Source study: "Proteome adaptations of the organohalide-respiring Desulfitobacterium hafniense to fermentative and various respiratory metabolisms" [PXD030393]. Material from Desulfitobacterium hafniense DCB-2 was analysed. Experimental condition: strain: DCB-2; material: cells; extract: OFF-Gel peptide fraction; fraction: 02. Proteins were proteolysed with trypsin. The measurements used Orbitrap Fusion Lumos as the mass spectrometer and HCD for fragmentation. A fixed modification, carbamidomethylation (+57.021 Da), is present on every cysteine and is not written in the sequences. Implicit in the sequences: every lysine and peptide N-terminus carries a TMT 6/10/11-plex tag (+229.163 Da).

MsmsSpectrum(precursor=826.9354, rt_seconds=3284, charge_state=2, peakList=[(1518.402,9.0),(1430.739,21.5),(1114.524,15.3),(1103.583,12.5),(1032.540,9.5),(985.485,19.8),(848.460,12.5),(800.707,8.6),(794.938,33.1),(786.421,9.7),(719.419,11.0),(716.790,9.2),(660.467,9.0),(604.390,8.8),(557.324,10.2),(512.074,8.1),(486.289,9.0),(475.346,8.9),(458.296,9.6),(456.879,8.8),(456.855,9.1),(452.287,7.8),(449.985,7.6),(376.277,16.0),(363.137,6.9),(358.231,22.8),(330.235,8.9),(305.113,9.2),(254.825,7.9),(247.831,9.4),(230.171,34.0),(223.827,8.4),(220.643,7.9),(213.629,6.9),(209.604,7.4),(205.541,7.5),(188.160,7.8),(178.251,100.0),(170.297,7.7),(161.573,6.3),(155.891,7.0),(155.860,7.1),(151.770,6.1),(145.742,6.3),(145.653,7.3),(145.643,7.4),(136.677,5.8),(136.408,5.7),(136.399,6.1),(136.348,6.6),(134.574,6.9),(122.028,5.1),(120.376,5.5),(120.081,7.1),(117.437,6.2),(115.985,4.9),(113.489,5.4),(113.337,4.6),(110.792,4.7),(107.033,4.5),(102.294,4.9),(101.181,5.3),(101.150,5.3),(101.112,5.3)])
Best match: QQAM(+15.99)TEDEVK, almost certain
Modified residues: oxidation on M4 | Chemical formula: C63[13C]8H119N15[15N]2O25S | Calculated monoisotopic mass: 1651.8493 Da | Explained intensity: 35% | Backbone bonds with an ion: 8 of 9 | Protein's organism: Desulfitobacterium hafniense | Observed mass: 1651.856 Da
Identified fragments:
ion	m/z
tag ion	230.171
a1	330.235
b1	358.231
y1	376.277
a2	458.296
y2	475.346
b2	486.289
b3	557.324
y3	604.390
y4	719.419
parent-CH4SO 2+	794.938
y5	848.460
b7-CH4SO	985.485
y7-CH4SO	1032.540
y8-CH4SO	1103.583
b8-CH4SO	1114.524